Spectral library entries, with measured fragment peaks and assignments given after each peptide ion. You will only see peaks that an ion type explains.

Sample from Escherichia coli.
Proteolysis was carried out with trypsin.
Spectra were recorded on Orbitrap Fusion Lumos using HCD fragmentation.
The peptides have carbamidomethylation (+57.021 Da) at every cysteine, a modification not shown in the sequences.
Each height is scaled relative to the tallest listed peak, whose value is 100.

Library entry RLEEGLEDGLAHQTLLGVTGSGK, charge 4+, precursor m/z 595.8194
303.167 6 y7++
348.189 20 y4
359.710 20 y8++
414.218 5 b7++
449.237 44 y5
511.257 6 b4-NH3
517.260 16 b14+++
528.279 6 b4
548.306 16 y6
554.955 6 b15+++
555.289 8 b15+++ 13C
585.301 47 b5
591.316 5 prec-H2O++++
591.568 8 prec-NH3++++
592.650 8 b16+++
605.327 100 y7
634.853 12 y13++
678.362 9 b19+++
698.386 42 b6
718.412 50 y8
719.907 19 y15++
724.863 9 b13++
766.381 31 b14-H2O++
775.387 55 b14++
777.420 42 y16++
822.923 21 b15-H2O++
827.428 7 b7
831.929 84 b15++
841.942 29 y17++
888.471 17 b16++
916.982 33 b17++
932.545 6 y10
999.477 8 b9
Estimated probability: 0.99